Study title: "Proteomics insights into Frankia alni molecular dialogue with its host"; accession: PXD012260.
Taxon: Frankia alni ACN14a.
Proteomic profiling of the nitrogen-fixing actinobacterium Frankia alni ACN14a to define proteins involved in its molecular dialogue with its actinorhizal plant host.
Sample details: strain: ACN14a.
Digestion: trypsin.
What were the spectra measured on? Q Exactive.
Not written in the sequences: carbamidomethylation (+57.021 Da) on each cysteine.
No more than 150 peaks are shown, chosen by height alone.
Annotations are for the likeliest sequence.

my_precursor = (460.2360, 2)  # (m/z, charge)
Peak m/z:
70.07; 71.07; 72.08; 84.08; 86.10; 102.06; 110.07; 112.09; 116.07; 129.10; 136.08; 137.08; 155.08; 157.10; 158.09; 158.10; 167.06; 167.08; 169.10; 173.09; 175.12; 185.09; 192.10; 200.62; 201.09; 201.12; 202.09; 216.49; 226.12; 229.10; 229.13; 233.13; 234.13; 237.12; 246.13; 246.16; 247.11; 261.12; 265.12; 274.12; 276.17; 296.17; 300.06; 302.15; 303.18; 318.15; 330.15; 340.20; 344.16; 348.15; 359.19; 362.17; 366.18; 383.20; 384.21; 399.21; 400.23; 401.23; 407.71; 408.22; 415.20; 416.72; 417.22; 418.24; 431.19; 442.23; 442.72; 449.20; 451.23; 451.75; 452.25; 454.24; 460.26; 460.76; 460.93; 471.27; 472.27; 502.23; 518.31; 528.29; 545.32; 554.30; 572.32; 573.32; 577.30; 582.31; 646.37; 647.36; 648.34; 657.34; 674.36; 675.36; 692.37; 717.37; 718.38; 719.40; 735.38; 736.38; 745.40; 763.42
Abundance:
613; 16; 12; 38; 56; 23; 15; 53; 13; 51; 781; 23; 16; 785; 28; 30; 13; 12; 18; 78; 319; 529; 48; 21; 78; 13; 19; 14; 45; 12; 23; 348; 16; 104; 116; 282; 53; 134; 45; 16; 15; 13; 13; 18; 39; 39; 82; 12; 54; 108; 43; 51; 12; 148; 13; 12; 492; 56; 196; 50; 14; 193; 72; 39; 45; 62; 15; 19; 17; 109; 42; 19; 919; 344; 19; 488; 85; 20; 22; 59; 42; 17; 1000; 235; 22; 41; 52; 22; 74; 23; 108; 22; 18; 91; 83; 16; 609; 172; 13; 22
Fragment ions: 175.12 -> y1, 303.18 -> y2, 400.23 -> y3, 471.27 -> y4, 572.32 -> y5, 735.38 -> y6, 416.72 -> y7²⁺, 185.09 -> b2, 348.15 -> b3, 449.20 -> b4, 158.09 -> y1-NH3, 383.20 -> y3-NH3, 454.24 -> y4-NH3, 554.30 -> y5-H2O, 717.37 -> y6-H2O, 359.19 -> y6-H2O²⁺, 407.71 -> y7-H2O²⁺, 167.08 -> b2-H2O, 330.15 -> b3-H2O, 431.19 -> b4-H2O, 502.23 -> b5-H2O, 157.10 -> a2, 451.23 -> precursor-H2O²⁺, 155.08 -> internal TA-H2O, 169.10 -> internal AP, 173.09 -> internal TA, 226.12 -> internal PQ, 233.13 -> internal PY-CO, 237.12 -> internal YT-CO, 247.11 -> internal YT-H2O, 261.12 -> internal PY, 265.12 -> internal YT, 344.16 -> internal PYT-H2O, 362.17 -> internal PYT, 70.07 -> Imm-P, 112.09 -> Imm-R-NH3, 136.08 -> Imm-Y, 71.07 -> Imm-P isotope, 137.08 -> Imm-Y isotope, 158.10 -> a2 isotope, 234.13 -> internal PY-CO isotope, 384.21 -> y3-NH3 isotope, 401.23 -> y3 isotope, 408.22 -> y7-H2O²⁺ isotope, 417.22 -> y7²⁺ isotope, 472.27 -> y4 isotope, 573.32 -> y5 isotope, 718.38 -> y6-H2O isotope, 736.38 -> y6 isotope
Candidate: SPYTAPQR (near certain)
Modified residues: none | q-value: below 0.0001 | Measured neutral mass: 918.457 Da | Order not shown by the fragments: none